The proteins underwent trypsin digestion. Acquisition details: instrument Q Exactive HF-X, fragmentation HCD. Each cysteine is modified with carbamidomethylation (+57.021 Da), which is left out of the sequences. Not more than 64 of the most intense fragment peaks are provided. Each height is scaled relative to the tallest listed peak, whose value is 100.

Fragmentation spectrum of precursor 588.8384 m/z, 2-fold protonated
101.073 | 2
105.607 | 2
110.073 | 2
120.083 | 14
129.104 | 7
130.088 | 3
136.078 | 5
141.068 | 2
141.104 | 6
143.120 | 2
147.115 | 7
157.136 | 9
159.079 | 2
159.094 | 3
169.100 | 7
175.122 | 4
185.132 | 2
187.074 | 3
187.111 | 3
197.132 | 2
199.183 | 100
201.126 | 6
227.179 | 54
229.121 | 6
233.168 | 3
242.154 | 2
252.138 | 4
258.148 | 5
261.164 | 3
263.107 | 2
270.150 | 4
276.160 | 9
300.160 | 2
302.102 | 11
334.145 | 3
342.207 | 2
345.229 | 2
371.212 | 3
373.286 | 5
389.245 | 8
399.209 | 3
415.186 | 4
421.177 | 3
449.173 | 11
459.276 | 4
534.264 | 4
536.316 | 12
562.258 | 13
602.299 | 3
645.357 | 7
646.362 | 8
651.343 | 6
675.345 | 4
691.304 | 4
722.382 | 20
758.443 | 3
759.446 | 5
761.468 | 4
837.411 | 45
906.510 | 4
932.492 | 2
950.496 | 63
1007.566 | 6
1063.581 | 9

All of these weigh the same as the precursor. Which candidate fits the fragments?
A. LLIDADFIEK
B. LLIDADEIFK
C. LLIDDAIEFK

A
How many b and y ions match? 10 for A, 8 for B and 7 for C.

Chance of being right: 99%
Annotation:
120.083 → Imm-F
129.104 → y(1)-H2O+
130.088 → y(1)-NH3+
147.115 → y(1)+
159.079 → internal DA-CO
187.074 → internal DA
199.183 → a(2)+
201.126 → internal ID-CO
227.179 → b(2)+
229.121 → internal ID
233.168 → internal FI-CO
258.148 → y(2)-H2O+
261.164 → internal FI
263.107 → internal DF
276.160 → y(2)+
300.160 → internal IDA
302.102 → internal DAD
334.145 → internal ADF
342.207 → internal LID
389.245 → y(3)+
415.186 → internal IDAD
449.173 → internal DADF
536.316 → y(4)+
651.343 → y(5)+
722.382 → y(6)+
837.411 → y(7)+
932.492 → y(8)-H2O+
950.496 → y(8)+
1063.581 → y(9)+